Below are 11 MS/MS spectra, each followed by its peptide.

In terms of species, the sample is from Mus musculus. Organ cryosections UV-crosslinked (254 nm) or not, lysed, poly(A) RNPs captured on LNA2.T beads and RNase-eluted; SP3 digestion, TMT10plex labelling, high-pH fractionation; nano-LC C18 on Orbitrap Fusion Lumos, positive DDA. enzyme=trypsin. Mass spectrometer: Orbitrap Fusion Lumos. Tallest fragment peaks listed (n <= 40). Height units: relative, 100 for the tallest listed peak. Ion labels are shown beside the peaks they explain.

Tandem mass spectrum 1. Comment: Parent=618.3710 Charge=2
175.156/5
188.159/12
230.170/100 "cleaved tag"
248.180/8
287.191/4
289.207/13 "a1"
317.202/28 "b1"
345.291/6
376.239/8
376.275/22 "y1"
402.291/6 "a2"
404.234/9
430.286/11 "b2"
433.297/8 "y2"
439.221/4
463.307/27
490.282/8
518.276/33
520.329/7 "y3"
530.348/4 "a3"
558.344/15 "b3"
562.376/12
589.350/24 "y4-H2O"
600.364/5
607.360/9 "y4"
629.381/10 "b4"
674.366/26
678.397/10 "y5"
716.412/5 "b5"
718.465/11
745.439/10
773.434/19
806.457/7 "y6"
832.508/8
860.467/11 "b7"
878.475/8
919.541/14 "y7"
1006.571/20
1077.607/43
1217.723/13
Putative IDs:
1) (+229.16)-SLQASSGK(+229.16) - 99%
Modifications: a TMT 6/10/11-plex tag on the N-terminus and a TMT 6/10/11-plex tag on K8
Theoretical neutral mass: 1234.7287 Da
Precursor mass error: -1.0 ppm
Backbone bonds with an ion: 7 of 7
Protein's organism: Mus musculus
Observed mass: 1234.727 Da

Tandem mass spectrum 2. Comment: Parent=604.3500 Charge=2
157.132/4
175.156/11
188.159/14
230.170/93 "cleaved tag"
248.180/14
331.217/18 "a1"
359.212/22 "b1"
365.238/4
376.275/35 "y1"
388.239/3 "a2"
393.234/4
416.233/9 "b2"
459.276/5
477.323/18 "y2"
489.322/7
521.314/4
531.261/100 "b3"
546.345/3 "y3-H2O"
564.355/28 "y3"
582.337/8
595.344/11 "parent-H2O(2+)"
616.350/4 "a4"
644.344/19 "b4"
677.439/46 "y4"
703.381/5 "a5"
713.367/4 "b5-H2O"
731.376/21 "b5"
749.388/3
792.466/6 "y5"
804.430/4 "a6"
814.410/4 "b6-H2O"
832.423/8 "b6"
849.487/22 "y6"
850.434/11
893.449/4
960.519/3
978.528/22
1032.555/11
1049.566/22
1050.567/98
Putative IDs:
1) (+229.16)-EGDLSTK(+229.16) - 99%
Modifications: a TMT 6/10/11-plex tag on the N-terminus and a TMT 6/10/11-plex tag on K7
Theoretical neutral mass: 1206.6862 Da
Precursor mass error: -0.6 ppm
Backbone bonds with an ion: 6 of 6
Protein's organism: Mus musculus
Observed mass: 1206.685 Da

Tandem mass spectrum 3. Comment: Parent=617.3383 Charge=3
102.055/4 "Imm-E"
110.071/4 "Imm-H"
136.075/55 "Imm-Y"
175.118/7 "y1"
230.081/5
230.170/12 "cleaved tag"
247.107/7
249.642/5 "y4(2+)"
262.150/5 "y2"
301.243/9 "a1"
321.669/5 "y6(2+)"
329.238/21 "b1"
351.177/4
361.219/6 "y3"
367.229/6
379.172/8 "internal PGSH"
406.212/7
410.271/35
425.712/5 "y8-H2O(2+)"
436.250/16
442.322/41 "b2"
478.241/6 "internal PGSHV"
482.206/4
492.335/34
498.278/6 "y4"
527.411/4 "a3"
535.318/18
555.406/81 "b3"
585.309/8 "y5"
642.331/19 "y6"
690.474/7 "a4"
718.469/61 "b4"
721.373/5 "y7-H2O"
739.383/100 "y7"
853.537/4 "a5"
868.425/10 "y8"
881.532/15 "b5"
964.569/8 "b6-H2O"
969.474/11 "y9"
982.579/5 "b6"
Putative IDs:
1) (+229.16)-VILYYTEPGSHVSR - 99%
Modifications: a TMT 6/10/11-plex tag on the N-terminus
Theoretical neutral mass: 1848.9937 Da
Precursor mass error: -0.3 ppm
Backbone bonds with an ion: 13 of 13
Protein's organism: Mus musculus
Observed mass: 1848.993 Da

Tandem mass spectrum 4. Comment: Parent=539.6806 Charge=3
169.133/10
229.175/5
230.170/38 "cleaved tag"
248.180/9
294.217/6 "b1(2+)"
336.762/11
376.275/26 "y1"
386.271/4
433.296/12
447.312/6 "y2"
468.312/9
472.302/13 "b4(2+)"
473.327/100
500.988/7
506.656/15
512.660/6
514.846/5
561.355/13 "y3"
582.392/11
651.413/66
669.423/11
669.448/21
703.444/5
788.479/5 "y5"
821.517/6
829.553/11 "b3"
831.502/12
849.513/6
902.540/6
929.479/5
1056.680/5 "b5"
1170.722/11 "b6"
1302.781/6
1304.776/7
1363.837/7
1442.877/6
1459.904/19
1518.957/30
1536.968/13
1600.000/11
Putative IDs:
1) (+229.16)-K(+229.16)IENLNAK(+229.16) - 99%
Modifications: a TMT 6/10/11-plex tag on the N-terminus, a TMT 6/10/11-plex tag on K1 and a TMT 6/10/11-plex tag on K8
Theoretical neutral mass: 1616.0230 Da
Precursor mass error: -1.9 ppm
Backbone bonds with an ion: 6 of 7
Protein's organism: Mus musculus
Observed mass: 1616.020 Da

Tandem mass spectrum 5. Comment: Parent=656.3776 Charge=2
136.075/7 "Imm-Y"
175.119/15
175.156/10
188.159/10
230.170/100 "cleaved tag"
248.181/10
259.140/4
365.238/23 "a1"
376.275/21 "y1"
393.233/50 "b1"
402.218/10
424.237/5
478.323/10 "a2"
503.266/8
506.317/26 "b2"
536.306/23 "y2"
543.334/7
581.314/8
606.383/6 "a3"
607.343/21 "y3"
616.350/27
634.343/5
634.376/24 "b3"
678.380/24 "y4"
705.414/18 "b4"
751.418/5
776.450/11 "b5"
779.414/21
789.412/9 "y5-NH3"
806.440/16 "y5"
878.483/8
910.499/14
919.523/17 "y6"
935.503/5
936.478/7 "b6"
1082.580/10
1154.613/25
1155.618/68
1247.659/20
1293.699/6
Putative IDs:
1) (+229.16)-YIQAAC(+57.02)K(+229.16) - 99%
Modifications: a TMT 6/10/11-plex tag on the N-terminus, carbamidomethylation on C6 and a TMT 6/10/11-plex tag on K7
Theoretical neutral mass: 1310.7422 Da
Precursor mass error: -1.2 ppm
Backbone bonds with an ion: 6 of 6
Observed mass: 1310.741 Da

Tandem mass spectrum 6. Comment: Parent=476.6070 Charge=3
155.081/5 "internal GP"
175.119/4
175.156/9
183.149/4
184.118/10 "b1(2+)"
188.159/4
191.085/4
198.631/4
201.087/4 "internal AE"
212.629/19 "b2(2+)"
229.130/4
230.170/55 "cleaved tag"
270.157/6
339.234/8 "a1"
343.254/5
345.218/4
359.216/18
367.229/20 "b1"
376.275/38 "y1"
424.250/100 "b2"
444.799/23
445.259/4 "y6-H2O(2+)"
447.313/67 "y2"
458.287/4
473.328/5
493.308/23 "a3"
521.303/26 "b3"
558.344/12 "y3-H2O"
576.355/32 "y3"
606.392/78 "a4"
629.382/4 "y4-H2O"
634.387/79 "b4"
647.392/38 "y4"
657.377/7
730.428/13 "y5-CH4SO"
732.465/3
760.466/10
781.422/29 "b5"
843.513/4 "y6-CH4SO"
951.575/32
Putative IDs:
1) (+229.16)-HGPLM(+15.99)AEAK(+229.16) - 99%
Modifications: a TMT 6/10/11-plex tag on the N-terminus, oxidation on M5 and a TMT 6/10/11-plex tag on K9
Theoretical neutral mass: 1426.8008 Da
Precursor mass error: -1.2 ppm
Backbone bonds with an ion: 8 of 8
Observed mass: 1426.799 Da

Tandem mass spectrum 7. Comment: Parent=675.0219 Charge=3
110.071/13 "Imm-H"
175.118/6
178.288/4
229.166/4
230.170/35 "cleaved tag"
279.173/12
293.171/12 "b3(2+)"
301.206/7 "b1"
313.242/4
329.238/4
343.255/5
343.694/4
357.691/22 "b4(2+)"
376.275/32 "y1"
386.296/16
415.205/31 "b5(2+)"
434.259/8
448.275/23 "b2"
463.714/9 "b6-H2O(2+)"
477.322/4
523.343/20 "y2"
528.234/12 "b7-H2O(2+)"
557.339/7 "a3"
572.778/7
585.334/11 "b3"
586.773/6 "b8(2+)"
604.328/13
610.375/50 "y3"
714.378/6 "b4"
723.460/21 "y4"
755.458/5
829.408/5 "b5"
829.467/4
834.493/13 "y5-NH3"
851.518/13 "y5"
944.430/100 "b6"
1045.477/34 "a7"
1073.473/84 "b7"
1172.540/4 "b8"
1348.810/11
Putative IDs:
1) (+229.16)-AFHEDDEVQLSFK(+229.16) - 99%
Modifications: a TMT 6/10/11-plex tag on the N-terminus and a TMT 6/10/11-plex tag on K13
Theoretical neutral mass: 2022.0464 Da
Precursor mass error: -1.2 ppm
Backbone bonds with an ion: 12 of 12
Protein's organism: Mus musculus
Observed mass: 2022.044 Da

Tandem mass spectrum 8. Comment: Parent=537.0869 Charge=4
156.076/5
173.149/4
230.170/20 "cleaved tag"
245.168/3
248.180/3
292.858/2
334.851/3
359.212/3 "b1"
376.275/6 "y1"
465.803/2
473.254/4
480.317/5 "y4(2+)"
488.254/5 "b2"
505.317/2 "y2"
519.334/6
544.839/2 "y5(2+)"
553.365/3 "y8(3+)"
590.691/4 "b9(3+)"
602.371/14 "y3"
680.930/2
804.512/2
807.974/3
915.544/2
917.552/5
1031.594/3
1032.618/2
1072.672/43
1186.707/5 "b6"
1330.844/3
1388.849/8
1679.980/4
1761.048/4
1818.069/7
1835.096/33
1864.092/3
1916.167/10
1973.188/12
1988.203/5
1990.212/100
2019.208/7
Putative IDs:
1) (+229.16)-EEIK(+229.16)VEK(+229.16)PEK(+229.16) - 90%
Modifications: a TMT 6/10/11-plex tag on the N-terminus, a TMT 6/10/11-plex tag on K4, a TMT 6/10/11-plex tag on K7 and a TMT 6/10/11-plex tag on K10
Theoretical neutral mass: 2144.3228 Da
Precursor mass error: -2.0 ppm
Backbone bonds with an ion: 7 of 9
Protein's organism: Mus musculus
Observed mass: 2144.318 Da

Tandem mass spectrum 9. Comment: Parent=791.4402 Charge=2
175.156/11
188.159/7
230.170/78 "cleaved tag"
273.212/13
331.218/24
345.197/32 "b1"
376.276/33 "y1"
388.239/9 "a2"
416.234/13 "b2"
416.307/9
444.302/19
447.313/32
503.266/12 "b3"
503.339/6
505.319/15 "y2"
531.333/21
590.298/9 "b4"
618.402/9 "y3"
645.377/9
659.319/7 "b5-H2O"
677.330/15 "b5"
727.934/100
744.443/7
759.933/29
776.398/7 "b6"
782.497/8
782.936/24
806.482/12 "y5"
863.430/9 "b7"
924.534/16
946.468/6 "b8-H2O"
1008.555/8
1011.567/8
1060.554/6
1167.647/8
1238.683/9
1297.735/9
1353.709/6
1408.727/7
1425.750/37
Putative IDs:
1) (+229.16)-DASSSVSTLEK(+229.16) - 99%
Modifications: a TMT 6/10/11-plex tag on the N-terminus and a TMT 6/10/11-plex tag on K11
Theoretical neutral mass: 1580.8663 Da
Precursor mass error: -0.3 ppm
Backbone bonds with an ion: 10 of 10
Protein's organism: Mus musculus
Observed mass: 1580.866 Da

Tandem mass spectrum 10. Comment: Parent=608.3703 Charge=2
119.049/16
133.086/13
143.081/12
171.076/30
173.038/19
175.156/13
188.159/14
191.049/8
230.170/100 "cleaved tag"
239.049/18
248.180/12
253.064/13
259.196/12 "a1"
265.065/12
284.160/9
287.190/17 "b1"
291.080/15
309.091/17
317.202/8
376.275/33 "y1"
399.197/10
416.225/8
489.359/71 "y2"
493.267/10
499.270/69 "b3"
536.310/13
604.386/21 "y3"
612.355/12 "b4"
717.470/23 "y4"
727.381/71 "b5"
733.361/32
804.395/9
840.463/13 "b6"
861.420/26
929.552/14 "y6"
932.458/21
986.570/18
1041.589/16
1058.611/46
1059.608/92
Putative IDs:
1) (+229.16)-GPDIDIK(+229.16) - 95%
Modifications: a TMT 6/10/11-plex tag on the N-terminus and a TMT 6/10/11-plex tag on K7
Theoretical neutral mass: 1214.7276 Da
Precursor mass error: -1.3 ppm
Backbone bonds with an ion: 5 of 6
Protein's organism: Mus musculus
Observed mass: 1214.726 Da

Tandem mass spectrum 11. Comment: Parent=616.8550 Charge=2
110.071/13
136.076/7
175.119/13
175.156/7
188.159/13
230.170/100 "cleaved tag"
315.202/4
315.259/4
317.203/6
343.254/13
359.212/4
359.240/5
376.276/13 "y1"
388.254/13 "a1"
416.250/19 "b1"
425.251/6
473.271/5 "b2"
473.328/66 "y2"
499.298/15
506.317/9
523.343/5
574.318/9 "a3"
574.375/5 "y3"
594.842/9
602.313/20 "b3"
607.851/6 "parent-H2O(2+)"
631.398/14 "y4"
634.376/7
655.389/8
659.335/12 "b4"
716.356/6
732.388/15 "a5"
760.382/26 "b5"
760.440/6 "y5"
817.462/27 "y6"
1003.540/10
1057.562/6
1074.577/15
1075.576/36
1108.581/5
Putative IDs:
1) (+229.16)-WGEGTPK(+229.16) - 99%
Modifications: a TMT 6/10/11-plex tag on the N-terminus and a TMT 6/10/11-plex tag on K7
Theoretical neutral mass: 1231.6967 Da
Precursor mass error: -1.0 ppm
Backbone bonds with an ion: 6 of 6
Protein's organism: Mus musculus
Observed mass: 1231.695 Da